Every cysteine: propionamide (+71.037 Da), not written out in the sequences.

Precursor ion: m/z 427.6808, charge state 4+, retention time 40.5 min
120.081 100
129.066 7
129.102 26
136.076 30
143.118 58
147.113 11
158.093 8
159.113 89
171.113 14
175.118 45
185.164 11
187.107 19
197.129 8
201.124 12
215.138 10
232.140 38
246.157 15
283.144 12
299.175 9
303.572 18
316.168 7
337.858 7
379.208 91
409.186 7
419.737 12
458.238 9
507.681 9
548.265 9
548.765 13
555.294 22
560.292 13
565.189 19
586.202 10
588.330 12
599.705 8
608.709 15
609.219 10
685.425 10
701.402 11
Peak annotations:
175.118,y1
232.140,y2
379.208,y3
507.681,b7++
565.189,b8++
608.709,b9++
158.093,y1-NH3
599.705,b9-H2O++
120.081,F immonium
Peptide: FDCHHCEDSLFGR (prob. 0.99)
Precursor error: +0.7 ppm; Share of listed intensity explained: 40%; Protein match: Four and a half LIM domains protein 2 (FHL2, Q2KI95); Location: 5-17; Observed mass: 1706.694 Da; Order taken from the database: F1-E7

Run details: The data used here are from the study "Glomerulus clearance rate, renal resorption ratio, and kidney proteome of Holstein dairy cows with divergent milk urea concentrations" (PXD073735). The sample was taken from Bos taurus. Sample details: strain: German Holstein; material: kidney cortex and medulla; medium: total mixed ration, 15% crude protein. Protein digestion was performed with trypsin. Acquisition instrument: Q Exactive HF.